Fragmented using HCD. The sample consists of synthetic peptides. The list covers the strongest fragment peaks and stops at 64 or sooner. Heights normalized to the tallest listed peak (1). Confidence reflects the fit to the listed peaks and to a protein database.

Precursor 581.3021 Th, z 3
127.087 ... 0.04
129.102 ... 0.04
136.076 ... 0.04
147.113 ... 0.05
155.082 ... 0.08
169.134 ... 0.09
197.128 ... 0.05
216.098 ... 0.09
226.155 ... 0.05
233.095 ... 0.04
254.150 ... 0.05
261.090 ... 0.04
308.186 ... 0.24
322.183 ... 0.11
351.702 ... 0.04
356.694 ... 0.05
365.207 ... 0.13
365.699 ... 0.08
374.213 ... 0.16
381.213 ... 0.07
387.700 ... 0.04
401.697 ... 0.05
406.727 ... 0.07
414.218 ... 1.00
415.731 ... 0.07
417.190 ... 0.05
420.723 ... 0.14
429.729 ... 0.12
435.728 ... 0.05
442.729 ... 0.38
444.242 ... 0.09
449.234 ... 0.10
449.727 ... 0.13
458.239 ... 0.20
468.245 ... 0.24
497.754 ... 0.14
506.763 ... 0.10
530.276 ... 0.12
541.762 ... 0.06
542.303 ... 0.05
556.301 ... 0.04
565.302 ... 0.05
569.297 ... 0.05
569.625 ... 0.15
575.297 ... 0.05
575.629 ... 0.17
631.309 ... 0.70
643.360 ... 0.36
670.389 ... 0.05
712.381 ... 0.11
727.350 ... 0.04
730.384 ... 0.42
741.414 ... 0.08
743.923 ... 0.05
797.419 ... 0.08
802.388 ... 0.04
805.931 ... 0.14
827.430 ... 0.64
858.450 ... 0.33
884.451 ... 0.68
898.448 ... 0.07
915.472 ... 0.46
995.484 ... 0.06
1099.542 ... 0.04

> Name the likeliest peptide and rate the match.
1) MERILSQGPVYSSFK (99%)

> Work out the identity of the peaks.
127.087 -> GP-CO internal | 129.102 -> y1-H2O | 136.076 -> imm(Y) | 147.113 -> y1 | 155.082 -> GP internal | 169.134 -> PV-CO internal | 197.128 -> PV internal | 216.098 -> SQ internal | 233.095 -> a2 | 254.150 -> GPV internal | 261.090 -> b2 | 322.183 -> b5++ | 356.694 -> b6-H2O++ | 365.699 -> b6++ | 381.213 -> y3 | 414.218 -> y7++ | 417.190 -> b3 | 420.723 -> b7-H2O++ | 429.729 -> b7++ | 442.729 -> y8++ | 449.234 -> b8-H2O++ | 449.727 -> b8-NH3++ | 458.239 -> b8++ | 468.245 -> y4 | 506.763 -> b9++ | 530.276 -> b4 | 541.762 -> y10-NH3++ | 556.301 -> b10++ | 575.297 -> p-H2O+++ | 575.629 -> p-NH3+++ | 631.309 -> y5 | 643.360 -> b5 | 712.381 -> b6-H2O | 741.414 -> y13++ | 797.419 -> y14-NH3++ | 805.931 -> y14++ | 827.430 -> y7 | 858.450 -> b7 | 884.451 -> y8 | 898.448 -> b8-NH3 | 915.472 -> b8 | 1099.542 -> y10